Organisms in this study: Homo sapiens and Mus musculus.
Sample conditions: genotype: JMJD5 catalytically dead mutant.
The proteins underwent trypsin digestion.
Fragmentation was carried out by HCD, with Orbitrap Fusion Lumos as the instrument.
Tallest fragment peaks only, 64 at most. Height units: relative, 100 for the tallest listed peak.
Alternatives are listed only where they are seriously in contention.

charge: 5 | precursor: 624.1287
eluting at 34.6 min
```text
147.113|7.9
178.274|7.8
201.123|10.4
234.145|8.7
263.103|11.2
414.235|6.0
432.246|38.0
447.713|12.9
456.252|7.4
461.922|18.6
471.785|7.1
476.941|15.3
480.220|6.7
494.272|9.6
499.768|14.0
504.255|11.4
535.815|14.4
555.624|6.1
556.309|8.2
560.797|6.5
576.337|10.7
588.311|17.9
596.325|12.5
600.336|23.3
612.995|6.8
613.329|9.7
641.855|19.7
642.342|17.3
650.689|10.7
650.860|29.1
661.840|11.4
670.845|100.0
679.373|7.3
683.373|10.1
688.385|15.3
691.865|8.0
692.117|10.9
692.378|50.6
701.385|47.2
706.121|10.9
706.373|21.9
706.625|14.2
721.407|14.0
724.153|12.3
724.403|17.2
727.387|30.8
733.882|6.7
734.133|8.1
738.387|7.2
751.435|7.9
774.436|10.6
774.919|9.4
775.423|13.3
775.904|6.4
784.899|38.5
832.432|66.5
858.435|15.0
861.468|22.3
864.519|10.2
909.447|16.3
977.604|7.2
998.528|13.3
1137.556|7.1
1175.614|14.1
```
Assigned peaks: 670.845 = y14++, 832.432 = b15++, 692.378 = b13-H2O++, 701.385 = b13++, 784.899 = y16++, 432.246 = y4+, 727.387 = y15++, 650.860 = b12++, 600.336 = b11++, 861.468 = y9+, 641.855 = b12-H2O++, 858.435 = y17++, 535.815 = b10++, 499.768 = y10++, 998.528 = y10+, 775.423 = b14++ 13C, 661.840 = y14-H2O++, 263.103 = internal FD, 576.337 = b5+, 774.436 = y8+, 774.919 = b14++, 234.145 = y2+, 556.309 = y11++, 147.113 = y1+, 471.785 = b9++, 414.235 = y4-H2O+
Top hit: GPRHKPGIVQETTFDLGGDIHSGTALPTSK, 99%
PTMs: none
Molecular formula: C136H218N40O44
Calculated monoisotopic mass: 3115.6051 Da
Share of listed intensity explained: 60%
Cleavages seen: 16 of 29
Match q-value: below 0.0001
Species: Homo sapiens
Stretches of unproven order: G1-K5, P6-V9, G17-D19, G23-L26, P27-T28